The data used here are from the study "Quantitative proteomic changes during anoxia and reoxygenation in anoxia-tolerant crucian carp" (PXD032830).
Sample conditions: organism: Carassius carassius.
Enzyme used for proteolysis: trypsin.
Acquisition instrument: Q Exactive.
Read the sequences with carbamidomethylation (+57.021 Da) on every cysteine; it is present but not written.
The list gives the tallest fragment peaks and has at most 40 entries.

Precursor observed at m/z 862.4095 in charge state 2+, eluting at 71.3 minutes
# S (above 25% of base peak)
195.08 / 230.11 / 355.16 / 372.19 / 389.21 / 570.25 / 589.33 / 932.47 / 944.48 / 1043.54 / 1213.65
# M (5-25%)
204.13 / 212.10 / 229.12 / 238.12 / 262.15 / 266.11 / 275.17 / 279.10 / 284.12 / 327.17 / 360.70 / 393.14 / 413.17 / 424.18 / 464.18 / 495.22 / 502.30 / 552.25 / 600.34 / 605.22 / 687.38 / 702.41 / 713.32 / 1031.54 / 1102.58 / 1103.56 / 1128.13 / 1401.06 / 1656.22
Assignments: 204.13 [y2]; 275.17 [y3]; 389.21 [y4]; 502.30 [y5]; 589.33 [y6]; 702.41 [y7]; 932.47 [y9]; 1031.54 [y10]; 1102.58 [y11]; 230.11 [b2]; 372.19 [y4-NH3]; 212.10 [b2-H2O]; 605.22 [b5-NH3]; 229.12 [int DL]; 279.10 [int YD]; 393.14 [int YDN]; 464.18 [int YDNA]
Rank 1: TQYDNAVDDLSLNAGK
How sure: secure, 99%
Not ruled out: -
Modified residues: none | Chemical formula: C72H114N20O29 | Calculated mass: 1722.8061 Da | Cleavages seen: 10 of 15 | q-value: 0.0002 | Observed mass: 1722.804 Da | Order not fixed by the main ion series: T1-Q2, Y3-N5, G15-K16